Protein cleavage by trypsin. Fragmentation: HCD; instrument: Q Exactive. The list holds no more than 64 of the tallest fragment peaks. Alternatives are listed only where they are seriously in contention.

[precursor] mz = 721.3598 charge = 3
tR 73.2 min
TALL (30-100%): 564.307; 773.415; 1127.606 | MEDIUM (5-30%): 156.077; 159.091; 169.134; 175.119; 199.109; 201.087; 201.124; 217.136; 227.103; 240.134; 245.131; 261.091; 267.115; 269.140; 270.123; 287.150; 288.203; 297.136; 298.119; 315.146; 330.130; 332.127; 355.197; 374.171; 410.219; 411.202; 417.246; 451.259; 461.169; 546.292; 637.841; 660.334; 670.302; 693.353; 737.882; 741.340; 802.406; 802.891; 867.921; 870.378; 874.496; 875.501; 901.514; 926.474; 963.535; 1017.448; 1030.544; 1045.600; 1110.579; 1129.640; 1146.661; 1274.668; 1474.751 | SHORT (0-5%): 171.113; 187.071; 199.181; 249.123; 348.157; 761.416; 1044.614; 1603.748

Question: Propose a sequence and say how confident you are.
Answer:
1. QWIMEAEFPERLNTEIR: very strong, 99%

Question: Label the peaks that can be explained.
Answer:
- 175.119: y(1)
- 288.203: y(2)
- 417.246: y(3)
- 901.514: y(7)
- 451.259: y(7)++
- 1030.544: y(8)
- 1127.606: y(9)
- 564.307: y(9)++
- 1274.668: y(10)
- 637.841: y(10)++
- 1474.751: y(12)
- 737.882: y(12)++
- 802.406: y(13)++
- 867.921: y(14)++
- 315.146: b(2)
- 1110.579: y(9)-NH3
- 693.353: y(11)-H2O++
- 297.136: b(2)-H2O
- 298.119: b(2)-NH3
- 410.219: b(3)-H2O
- 411.202: b(3)-NH3
- 670.302: b(5)-H2O
- 741.340: b(6)-H2O
- 870.378: b(7)-H2O
- 1017.448: b(8)-H2O
- 287.150: a(2)
- 201.087: EA internal
- 217.136: IM-CO internal
- 227.103: PE internal
- 245.131: IM internal
- 261.091: ME internal
- 332.127: MEA internal
- 374.171: IME internal
- 461.169: MEAE internal
- 159.091: imm W

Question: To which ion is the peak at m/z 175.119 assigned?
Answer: m/z 175.119 is assigned as y(1), that is, the last residue (R), charge 1+.

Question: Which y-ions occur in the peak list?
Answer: y1, y2, y3, y7, y8, y9, y10, y12, y13 and y14.

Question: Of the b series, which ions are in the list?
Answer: b2.

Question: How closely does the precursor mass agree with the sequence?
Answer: A theoretical m/z of 721.3615 puts the error at -2.3 ppm.